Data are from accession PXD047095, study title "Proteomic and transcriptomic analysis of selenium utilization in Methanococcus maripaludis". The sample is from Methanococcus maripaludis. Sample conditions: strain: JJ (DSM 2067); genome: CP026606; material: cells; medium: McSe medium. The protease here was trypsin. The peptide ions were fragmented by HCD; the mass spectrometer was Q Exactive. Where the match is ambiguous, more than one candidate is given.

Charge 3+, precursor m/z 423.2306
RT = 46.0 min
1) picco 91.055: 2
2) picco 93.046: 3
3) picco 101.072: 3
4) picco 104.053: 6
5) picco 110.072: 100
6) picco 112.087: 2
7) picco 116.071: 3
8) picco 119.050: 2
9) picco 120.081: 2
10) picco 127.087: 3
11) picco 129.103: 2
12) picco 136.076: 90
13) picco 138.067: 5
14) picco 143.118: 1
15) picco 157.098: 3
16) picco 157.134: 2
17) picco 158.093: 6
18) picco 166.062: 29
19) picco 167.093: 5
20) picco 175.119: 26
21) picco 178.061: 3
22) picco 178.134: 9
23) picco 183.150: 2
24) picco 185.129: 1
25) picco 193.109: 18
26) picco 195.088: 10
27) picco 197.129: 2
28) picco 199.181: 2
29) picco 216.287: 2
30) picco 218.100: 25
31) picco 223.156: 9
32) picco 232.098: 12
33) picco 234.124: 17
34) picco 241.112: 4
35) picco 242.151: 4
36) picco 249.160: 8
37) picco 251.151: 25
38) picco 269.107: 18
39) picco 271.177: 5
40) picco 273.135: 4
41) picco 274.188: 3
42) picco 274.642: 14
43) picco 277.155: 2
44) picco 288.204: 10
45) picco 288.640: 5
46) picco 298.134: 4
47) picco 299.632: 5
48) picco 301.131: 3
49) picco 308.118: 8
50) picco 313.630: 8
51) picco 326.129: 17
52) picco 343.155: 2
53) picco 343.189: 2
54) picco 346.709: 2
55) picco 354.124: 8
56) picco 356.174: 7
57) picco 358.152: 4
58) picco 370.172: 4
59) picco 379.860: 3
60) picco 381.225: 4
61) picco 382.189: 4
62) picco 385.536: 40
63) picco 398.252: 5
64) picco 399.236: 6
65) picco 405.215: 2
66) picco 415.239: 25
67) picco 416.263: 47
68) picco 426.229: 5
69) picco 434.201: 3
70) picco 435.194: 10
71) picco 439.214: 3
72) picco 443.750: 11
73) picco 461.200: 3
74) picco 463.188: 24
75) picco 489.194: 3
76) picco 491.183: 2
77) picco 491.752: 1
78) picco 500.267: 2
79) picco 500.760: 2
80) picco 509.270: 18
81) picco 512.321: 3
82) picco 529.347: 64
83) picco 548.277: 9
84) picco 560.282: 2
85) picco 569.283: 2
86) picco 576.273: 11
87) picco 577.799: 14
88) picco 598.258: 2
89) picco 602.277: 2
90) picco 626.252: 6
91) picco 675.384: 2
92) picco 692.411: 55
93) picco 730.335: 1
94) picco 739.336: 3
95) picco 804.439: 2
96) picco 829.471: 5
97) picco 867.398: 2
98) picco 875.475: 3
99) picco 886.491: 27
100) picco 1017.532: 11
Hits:
#1 IHMGHYLQIR, 99%
PTMs: none
Precursor mass error: +3.5 ppm
Intensity explained: 74%
Backbone bonds with an ion: 9 of 9
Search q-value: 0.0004
Protein: Tyrosine--tRNA ligase (tyrS, Q6M0K7)
Position in protein: 49-58
Species: Methanococcus maripaludis
Precursor neutral mass: 1266.670 Da
Residues the ladder does not order: none
Ions assigned: 175.119: y1; 288.204: y2; 416.263: y3; 529.347: y4; 692.411: y5; 346.709: y5²⁺; 829.471: y6; 415.239: y6²⁺; 886.491: y7; 443.750: y7²⁺; 1017.532: y8; 509.270: y8²⁺; 577.799: y9²⁺; 385.536: y9³⁺; 251.151: b2; 382.189: b3; 439.214: b4; 576.273: b5; 288.640: b5²⁺; 739.336: b6; 370.172: b6²⁺; 158.093: y1-NH3; 271.177: y2-NH3; 398.252: y3-H2O; 399.236: y3-NH3; 512.321: y4-NH3; 675.384: y5-NH3; 500.760: y8-NH3²⁺; 569.283: y9-NH3²⁺; 223.156: a2; 548.277: a5; 167.093: int GH-CO; 195.088: int GH; 241.112: int HM-CO; 242.151: int LQ; 249.160: int YL-CO; 269.107: int HM; 273.135: int HY-CO; 277.155: int YL; 301.131: int HY; 326.129: int HMG; 358.152: int GHY; 405.215: int YLQ; 463.188: int HMGH; 489.194: int MGHY; 101.072: Q immonium; 104.053: M immonium; 110.072: H immonium; 112.087: R-NH3 immonium; 136.076: Y immonium